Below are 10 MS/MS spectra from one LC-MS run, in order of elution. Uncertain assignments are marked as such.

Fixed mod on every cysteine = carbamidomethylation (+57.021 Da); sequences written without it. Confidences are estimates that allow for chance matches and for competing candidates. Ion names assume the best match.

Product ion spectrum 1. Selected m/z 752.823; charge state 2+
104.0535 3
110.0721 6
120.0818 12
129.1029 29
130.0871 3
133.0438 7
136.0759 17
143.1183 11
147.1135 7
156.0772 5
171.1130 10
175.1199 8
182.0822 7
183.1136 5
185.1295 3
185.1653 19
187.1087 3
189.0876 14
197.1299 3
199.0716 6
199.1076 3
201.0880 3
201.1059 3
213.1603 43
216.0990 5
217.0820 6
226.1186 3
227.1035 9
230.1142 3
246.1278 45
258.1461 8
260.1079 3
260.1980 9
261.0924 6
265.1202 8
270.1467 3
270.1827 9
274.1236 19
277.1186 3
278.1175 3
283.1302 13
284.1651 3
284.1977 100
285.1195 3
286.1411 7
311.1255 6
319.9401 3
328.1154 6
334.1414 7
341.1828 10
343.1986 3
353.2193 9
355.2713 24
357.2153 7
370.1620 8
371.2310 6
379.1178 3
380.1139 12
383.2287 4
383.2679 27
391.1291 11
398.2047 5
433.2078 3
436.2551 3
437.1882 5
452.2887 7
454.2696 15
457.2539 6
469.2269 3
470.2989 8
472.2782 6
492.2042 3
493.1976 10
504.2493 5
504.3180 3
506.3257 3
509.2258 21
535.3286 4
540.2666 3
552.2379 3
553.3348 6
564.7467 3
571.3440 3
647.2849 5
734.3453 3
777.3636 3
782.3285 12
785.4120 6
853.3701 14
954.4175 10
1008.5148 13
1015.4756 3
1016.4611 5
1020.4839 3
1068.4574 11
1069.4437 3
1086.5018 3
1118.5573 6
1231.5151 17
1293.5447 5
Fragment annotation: 246.13 a2, 274.12 b2, 136.08 Imm-Y, 1231.52 y10, 853.37 y7, 782.33 y6, 120.08 Imm-F, 1068.46 y9, 954.42 y8, 175.12 y1, 133.04 a1, 437.19 b3
Best candidate: CLYNTAGFNCER
Estimated probability: 80%

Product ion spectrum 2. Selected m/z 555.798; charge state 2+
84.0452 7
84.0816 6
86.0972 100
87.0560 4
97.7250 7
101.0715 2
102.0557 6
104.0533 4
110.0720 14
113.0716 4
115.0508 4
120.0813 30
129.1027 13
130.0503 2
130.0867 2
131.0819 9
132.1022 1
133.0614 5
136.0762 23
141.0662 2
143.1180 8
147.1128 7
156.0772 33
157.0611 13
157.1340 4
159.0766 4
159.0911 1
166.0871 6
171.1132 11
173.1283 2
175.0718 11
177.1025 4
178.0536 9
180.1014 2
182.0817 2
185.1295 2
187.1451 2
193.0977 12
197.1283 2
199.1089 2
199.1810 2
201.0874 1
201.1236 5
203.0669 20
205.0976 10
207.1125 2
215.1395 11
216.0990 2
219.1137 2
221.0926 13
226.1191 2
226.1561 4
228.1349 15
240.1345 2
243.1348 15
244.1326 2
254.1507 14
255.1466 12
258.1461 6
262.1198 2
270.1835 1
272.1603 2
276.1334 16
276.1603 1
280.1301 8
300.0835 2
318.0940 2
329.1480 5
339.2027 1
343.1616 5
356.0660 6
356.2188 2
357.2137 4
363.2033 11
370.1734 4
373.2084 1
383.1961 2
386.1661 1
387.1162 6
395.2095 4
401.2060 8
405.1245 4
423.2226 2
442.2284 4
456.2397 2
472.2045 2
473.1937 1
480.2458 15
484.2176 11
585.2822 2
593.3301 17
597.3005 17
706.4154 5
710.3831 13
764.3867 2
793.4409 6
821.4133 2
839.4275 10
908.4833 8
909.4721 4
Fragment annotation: 86.10 Imm-L/I, 156.08 y1, 597.30 y5, 110.07 Imm-H, 254.15 b3-H2O, 710.38 y6, 255.15 y2, 484.22 y4, 839.43 y7, 131.08 a2, 401.21 b4, 84.05 Imm-E-H2O, 102.06 Imm-E, 343.16 internal IND, 329.15 internal NDV, 159.08 b2, 442.23 internal INDV, 370.17 y3, 87.06 Imm-N, 141.07 b2-H2O, 383.20 b4-H2O, 356.22 internal IEI, 821.41 y7-H2O, 272.16 b3, 373.21 a4
Best candidate: GTIEIINDVH
Estimated probability: 99%
Organism: Nematostella vectensis

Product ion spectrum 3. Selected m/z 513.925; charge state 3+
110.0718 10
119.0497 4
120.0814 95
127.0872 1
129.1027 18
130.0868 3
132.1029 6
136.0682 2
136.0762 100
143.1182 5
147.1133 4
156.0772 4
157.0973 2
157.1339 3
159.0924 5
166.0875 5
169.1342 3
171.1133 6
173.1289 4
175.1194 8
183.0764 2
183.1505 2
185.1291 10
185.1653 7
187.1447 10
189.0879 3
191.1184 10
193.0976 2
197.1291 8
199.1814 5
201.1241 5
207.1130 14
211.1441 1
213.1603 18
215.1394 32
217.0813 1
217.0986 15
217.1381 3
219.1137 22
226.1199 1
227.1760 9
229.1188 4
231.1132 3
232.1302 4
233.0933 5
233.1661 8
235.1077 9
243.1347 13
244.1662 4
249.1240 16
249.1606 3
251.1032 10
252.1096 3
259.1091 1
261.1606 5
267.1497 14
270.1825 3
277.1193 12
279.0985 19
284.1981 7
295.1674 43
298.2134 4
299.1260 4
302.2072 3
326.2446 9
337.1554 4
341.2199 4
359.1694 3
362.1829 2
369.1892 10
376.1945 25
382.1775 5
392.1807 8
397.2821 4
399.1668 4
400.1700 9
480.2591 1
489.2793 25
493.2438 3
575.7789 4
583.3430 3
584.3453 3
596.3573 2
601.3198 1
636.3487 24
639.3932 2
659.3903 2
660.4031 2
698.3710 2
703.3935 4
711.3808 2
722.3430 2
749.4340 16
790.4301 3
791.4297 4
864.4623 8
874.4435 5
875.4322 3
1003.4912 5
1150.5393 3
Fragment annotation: 136.08 Imm-Y, 120.08 Imm-F, 215.14 a2, 243.13 b2, 369.19 y3, 110.07 Imm-H, 1003.49 y8, 874.44 y7, 575.78 y9++, 232.13 y2, 493.24 y8-H2O++, 596.36 y5, 711.38 y6, 480.26 internal DKVH, 226.12 y4-NH3++
Best candidate: IEFFEYDKVHNV
Estimated probability: 95%
Organism: Nematostella vectensis

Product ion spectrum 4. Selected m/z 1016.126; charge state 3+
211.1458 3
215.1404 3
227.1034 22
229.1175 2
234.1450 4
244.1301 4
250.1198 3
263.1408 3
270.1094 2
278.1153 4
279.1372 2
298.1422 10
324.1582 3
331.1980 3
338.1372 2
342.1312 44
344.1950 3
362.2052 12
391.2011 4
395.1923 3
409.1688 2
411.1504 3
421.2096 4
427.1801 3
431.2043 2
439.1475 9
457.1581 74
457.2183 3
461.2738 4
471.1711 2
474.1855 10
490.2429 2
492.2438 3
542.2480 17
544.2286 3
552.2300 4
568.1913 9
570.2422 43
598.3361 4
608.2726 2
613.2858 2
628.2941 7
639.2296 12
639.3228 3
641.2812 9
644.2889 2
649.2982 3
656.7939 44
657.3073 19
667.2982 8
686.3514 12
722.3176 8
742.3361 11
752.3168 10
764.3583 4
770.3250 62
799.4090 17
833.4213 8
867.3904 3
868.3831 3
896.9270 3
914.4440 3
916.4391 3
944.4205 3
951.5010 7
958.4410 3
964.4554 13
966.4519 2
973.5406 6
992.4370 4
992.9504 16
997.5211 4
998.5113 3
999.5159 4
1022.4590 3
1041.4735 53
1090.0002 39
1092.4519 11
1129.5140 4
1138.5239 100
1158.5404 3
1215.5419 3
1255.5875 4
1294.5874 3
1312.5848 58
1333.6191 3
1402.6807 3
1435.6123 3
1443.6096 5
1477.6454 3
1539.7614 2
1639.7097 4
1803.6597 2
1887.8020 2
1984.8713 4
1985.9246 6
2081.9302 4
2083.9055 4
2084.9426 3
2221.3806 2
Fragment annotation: 1138.52 y22++, 457.16 internal PEDD, 770.33 b7, 1312.58 y13, 1041.47 y20++, 656.79 y13++, 342.13 internal PED, 570.24 internal PEDDL, 1090.00 y21++, 227.10 internal EP, 799.41 y8, 992.95 y19++, 639.23 b6-H2O, 362.21 y3, 298.14 b3, 752.32 b7-H2O, 667.30 internal PEDDLP, 722.32 y14++, 1443.61 y14, 1984.87 y19, 2081.93 y20, 234.15 y2, 461.27 y4, 598.34 y5, 1129.51 y22-H2O++, 421.21 internal PPPE, 1255.59 b12, 391.20 y8-H2O++, 427.18 b4, 944.42 y18++, 867.39 b8, 395.19 internal PPEA, 1158.54 b11, 1215.54 y12, 1294.59 y13-H2O, 344.20 y3-H2O, 914.44 y9, 324.16 internal PPE, 211.15 internal LP, 1887.80 y18, 409.17 b4-H2O, 608.27 y12++, 229.12 internal DL, 270.11 internal PGD
Best candidate: AEPEDDLPPPPPEAFMPGDEDGGSHVQSK via the M+1 peak
Estimated probability: 99%
Organism: Nematostella vectensis

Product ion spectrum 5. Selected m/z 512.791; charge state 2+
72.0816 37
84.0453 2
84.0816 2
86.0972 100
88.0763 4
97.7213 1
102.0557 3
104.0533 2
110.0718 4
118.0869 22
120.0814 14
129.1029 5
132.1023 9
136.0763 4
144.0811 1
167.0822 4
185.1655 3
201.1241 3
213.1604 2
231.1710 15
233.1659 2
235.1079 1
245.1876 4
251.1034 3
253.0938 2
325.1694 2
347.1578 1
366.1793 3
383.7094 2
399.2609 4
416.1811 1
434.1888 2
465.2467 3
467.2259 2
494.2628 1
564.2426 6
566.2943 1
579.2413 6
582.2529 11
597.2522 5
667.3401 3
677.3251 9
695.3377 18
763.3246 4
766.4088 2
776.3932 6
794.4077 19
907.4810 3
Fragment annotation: 86.10 Imm-L/I, 72.08 Imm-V, 118.09 y1, 794.41 b7, 695.34 b6, 231.17 y2, 582.25 b5, 677.33 b6-H2O, 564.24 b5-H2O, 776.39 b7-H2O, 110.07 Imm-H, 102.06 a1, 667.34 a6, 465.25 internal HDIV, 366.18 internal IHD, 201.12 internal SI, 253.09 internal HD, 84.05 Imm-E-H2O, 467.23 b4, 766.41 a7, 213.16 y2-H2O
Best candidate: ESIHDIVLV
Estimated probability: 99%
Organism: Nematostella vectensis

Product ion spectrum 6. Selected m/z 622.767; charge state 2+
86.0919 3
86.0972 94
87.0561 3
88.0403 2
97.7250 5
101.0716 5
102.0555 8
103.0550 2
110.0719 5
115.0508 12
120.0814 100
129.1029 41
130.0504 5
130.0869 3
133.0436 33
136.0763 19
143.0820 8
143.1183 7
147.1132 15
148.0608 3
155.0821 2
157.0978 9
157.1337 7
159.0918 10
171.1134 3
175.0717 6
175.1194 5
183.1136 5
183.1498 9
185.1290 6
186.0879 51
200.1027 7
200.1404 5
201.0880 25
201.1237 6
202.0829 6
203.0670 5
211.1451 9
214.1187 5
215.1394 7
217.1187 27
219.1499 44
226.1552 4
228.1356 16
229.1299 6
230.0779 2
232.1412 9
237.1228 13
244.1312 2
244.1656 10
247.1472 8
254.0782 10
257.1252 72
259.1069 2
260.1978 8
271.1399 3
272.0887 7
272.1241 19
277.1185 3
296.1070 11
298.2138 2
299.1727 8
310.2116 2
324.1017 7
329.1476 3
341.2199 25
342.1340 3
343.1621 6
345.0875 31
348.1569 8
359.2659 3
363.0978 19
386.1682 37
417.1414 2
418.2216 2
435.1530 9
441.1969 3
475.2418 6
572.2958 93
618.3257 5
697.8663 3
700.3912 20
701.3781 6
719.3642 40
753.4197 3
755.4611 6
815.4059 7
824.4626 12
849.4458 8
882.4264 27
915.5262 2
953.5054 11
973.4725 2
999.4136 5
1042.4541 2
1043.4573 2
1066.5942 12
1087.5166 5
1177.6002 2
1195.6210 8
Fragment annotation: 120.08 Imm-F, 572.30 y5, 719.36 y6, 133.04 Imm-C(cam), 345.09 b3-H2O, 882.43 y7, 136.08 Imm-Y, 363.10 b3, 159.09 Imm-W, 232.14 y2, 175.07 a2, 475.24 y4, 175.12 y1, 203.07 b2, 1043.46 y8 iso1, 1042.45 y8, 88.04 a1, 418.22 y3
Best candidate: DSCYFPGWGR
Estimated probability: 99%

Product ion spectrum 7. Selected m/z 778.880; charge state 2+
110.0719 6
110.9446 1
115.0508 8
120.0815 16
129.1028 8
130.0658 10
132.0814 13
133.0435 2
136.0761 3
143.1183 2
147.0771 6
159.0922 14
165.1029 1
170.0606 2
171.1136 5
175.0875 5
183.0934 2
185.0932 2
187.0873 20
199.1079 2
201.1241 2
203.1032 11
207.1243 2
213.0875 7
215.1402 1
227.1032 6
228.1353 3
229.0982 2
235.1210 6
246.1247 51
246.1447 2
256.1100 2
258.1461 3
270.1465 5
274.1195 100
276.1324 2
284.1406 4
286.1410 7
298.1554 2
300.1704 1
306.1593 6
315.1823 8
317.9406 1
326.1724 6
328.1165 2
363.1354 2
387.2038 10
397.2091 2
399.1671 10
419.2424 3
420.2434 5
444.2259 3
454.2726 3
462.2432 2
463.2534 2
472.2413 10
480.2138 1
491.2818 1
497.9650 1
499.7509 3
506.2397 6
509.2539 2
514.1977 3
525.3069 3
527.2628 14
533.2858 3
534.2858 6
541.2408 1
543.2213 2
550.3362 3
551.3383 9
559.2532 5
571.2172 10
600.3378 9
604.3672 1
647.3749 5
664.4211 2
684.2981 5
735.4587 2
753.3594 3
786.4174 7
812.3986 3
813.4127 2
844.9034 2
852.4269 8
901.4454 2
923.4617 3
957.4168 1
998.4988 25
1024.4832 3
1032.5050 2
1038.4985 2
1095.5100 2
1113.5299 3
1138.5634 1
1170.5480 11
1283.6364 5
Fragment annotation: 274.12 b2, 246.12 a2, 998.50 y9, 527.26 internal PDWK, 159.09 Imm-W, 1170.55 y11, 387.20 b3, 399.17 internal PDW, 472.24 y5, 600.34 y6, 315.18 internal WK, 286.14 internal LGD, 786.42 y7, 213.09 internal DP, 227.10 internal PE, 326.17 internal PEV, 147.08 y2, 1283.64 y12, 559.25 b5, 171.11 internal LG, 499.75 y9++, 753.36 internal PDWKPE, 514.20 internal DPDW, 228.14 y3-H2O, 1113.53 y10, 444.23 b4, 143.12 internal LG-CO, 397.21 internal PEVA, 1095.51 y10-H2O, 199.11 internal PE-CO, 185.09 internal DP-CO, 246.14 y3, 901.45 y8, 328.12 internal DPD, 256.11 b2-H2O, 541.24 b5-H2O, 300.17 internal WL, 957.42 b8
Best candidate: SWLGDPDWKPEVAG
Estimated probability: 99%
Organism: Nematostella vectensis

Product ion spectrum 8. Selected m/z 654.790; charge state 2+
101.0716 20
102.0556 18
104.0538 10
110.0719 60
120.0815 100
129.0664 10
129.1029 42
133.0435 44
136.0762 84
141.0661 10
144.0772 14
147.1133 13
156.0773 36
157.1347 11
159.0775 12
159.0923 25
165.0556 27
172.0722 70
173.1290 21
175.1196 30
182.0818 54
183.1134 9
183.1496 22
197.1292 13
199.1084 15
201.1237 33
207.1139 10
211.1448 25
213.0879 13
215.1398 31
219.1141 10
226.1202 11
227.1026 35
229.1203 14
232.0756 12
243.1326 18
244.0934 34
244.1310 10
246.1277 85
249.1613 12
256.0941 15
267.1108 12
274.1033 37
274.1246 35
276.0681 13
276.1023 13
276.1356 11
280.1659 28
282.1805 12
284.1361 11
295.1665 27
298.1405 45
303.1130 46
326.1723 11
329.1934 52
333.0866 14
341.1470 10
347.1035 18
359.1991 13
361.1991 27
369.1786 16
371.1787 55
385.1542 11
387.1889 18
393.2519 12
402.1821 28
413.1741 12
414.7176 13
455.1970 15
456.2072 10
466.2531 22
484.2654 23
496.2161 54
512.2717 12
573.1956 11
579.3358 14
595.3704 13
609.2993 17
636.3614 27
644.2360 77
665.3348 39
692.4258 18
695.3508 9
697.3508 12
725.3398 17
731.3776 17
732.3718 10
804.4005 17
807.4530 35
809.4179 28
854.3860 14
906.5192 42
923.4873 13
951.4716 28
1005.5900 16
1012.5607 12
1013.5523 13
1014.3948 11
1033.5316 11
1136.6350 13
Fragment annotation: 136.08 Imm-Y, 644.24 b6, 182.08 y1, 133.04 Imm-C(cam), 665.33 y5, 295.17 y2, 347.10 b3, 102.06 Imm-E, 455.20 y3, 232.08 b2, 573.20 b5
Best candidate: ACDPEAPLCLY
Estimated probability: 95%
Organism: Nematostella vectensis

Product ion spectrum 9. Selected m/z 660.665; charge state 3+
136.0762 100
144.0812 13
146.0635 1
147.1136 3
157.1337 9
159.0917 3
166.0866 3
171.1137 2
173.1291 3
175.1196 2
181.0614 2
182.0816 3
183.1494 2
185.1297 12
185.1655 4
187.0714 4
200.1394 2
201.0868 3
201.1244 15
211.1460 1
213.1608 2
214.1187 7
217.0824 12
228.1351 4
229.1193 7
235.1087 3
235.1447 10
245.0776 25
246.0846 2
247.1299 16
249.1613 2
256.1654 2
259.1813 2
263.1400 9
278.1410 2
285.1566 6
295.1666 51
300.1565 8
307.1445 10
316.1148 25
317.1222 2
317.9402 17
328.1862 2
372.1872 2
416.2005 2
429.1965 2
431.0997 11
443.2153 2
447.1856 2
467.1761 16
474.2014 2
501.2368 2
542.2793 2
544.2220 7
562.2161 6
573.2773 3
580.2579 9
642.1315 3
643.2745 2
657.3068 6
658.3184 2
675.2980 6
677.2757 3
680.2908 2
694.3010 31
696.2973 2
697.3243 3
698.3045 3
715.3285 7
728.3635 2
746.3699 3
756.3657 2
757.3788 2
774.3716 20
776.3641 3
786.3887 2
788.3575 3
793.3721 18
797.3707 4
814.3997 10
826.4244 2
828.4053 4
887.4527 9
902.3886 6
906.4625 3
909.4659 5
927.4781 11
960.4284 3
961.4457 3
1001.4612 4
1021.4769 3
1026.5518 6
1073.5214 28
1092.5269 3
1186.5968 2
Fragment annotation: 136.08 Imm-Y, 694.30 y5, 1073.52 b10, 774.37 b7, 793.37 y6, 467.18 y3, 307.14 y2, 580.26 y4, 887.45 b8, 300.16 internal LAD, 675.30 b6, 562.22 internal PGYED, 147.11 y1, 906.46 y7, 1092.53 y9, 1021.48 y8, 746.37 a7, 677.28 y5-NH3, 1186.60 b11, 447.19 internal PGYE, 183.15 a2, 328.19 internal DVL, 756.37 b7-H2O, 211.15 b2
Best candidate: IPGYEDVLADIVNLCCK via the M+1 peak
Estimated probability: 99%
Organism: Nematostella vectensis

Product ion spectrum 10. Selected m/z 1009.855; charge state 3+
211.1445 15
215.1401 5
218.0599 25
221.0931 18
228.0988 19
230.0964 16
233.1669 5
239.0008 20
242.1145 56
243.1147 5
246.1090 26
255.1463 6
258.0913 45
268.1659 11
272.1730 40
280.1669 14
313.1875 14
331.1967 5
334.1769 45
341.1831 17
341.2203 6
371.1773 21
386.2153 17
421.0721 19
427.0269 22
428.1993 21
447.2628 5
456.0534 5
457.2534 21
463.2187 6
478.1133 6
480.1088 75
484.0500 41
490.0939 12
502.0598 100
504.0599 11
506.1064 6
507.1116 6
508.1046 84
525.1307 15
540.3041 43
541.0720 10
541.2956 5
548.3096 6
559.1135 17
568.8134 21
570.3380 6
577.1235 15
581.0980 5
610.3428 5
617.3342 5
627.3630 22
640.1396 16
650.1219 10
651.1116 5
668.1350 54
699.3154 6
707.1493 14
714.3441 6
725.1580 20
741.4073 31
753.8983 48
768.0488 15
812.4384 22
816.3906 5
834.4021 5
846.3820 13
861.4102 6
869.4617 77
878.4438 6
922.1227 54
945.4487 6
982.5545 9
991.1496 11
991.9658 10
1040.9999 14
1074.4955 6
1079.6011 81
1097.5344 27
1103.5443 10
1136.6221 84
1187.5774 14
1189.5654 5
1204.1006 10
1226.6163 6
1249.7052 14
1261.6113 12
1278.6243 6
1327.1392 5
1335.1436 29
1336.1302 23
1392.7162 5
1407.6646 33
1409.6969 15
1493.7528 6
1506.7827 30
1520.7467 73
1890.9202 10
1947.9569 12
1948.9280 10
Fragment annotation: 1136.62 y12, 1079.60 y11, 869.46 y9, 1520.75 b13, 753.90 y15++, 334.18 b3, 540.30 y11++, 272.17 y2, 1407.66 b12, 741.41 y7, 1506.78 y15, 812.44 y8, 627.36 y6, 428.20 internal PCLG, 457.25 y4, 568.81 y12++, 371.18 internal LPC, 221.09 b2, 386.22 y3, 1249.71 y13, 268.17 internal LGP, 1890.92 b16, 982.55 y10, 570.34 y5, 1278.62 b11, 255.15 y2-NH3, 447.26 b4, 1392.72 y14-NH3
Best candidate: GYILEVFDGHFELPCLGPIGANGLANPR via the M+1 peak
Estimated probability: 99%

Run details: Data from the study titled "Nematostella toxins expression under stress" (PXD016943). The sample under study is from Nematostella vectensis. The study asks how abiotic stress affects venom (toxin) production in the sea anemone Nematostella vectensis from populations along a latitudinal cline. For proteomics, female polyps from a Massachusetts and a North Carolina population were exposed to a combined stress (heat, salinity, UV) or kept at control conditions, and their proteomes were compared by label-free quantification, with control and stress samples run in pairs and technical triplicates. Conditions of this sample: material: whole polyps (3 females pooled); strain: North Carolina population; treatment: control (20 °C, normal conditions). Proteolytic enzyme: trypsin. The instrument was Q Exactive, and the fragmentation method was HCD.